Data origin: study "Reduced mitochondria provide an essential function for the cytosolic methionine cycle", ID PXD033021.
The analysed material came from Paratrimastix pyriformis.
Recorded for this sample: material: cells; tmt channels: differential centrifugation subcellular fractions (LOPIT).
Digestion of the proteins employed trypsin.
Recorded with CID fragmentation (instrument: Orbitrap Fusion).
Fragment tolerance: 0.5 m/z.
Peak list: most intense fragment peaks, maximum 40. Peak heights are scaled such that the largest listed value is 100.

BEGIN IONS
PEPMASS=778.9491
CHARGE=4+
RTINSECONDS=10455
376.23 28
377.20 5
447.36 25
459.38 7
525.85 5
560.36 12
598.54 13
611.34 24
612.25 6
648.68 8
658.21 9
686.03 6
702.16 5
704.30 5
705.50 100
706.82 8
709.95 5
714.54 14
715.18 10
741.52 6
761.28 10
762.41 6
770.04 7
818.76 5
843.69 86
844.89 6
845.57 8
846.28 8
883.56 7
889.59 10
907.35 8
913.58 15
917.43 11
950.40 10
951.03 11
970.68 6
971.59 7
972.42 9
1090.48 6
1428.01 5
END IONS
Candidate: [TMT6plex]-NPAVPLQTYTIPSVAEDVAPFLIAK[TMT6plex]
Certainty: probable
Mods: a TMT 6/10/11-plex tag on the N-terminus and a TMT 6/10/11-plex tag on K25 | Chemical formula: C140[13C]8H236N30[15N]2O40 | Calculated mass: 3111.7626 Da | Precursor mass error: +1.5 ppm | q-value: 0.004 | Source protein: Nodal modulator 3 (PAPYR_3891, A0ABQ8UQM5) | Location: 1040-1064 | Protein's organism: Paratrimastix pyriformis | Measured neutral mass: 3111.767 Da | Residues the ladder does not order: N1-V4, P5-T8, T10-I11, P12-V14, A15-A19, P20-L22
Peak labels:
705.50	b11-H2O²⁺
843.69	y14²⁺
376.23	y1
447.36	y2
611.34	b4
714.54	b11²⁺
560.36	y3
951.03	y16²⁺
917.43	y6
971.59	y7-NH3
459.38	y6²⁺
612.25	b4 isotope
970.68	y7-H2O
377.20	y1 isotope
525.85	b8²⁺
702.16	y11²⁺